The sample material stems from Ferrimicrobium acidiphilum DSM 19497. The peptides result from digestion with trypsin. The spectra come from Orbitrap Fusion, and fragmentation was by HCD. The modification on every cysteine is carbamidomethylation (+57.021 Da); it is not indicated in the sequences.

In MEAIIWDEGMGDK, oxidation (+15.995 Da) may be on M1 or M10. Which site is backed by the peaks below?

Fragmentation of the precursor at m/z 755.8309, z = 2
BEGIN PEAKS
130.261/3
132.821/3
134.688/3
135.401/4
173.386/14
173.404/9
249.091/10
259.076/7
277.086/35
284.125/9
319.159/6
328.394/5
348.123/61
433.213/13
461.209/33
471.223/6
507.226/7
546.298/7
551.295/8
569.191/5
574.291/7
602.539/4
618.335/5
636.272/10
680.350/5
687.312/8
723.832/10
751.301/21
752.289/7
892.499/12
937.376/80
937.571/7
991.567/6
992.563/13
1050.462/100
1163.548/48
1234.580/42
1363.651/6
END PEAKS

The peptide is M(ox)EAIIWDEGMGDK; the site is M1. The assignment to M1 agrees with b_3+ at 348.123, y_8+ at 937.376 and y_9+ at 1050.462, while the assignment to M10 does not.

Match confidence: almost certain, 99%
Explained peaks: y_3+ at 319.16, y_5+ at 507.23, y_6+ at 636.27, y_7+ at 751.30, y_8+ at 937.38, y_9+ at 1050.46, y_10+ at 1163.55, y_11+ at 1234.58, b_2+ at 277.09, b_3+ at 348.12, b_4+ at 461.21, b_5+ at 574.29, b_2-H2O+ at 259.08, b_3-CH4SO+ at 284.13, a_2+ at 249.09, a_4+ at 433.21, a_5+ at 546.30, precursor-CH4SO++ at 723.83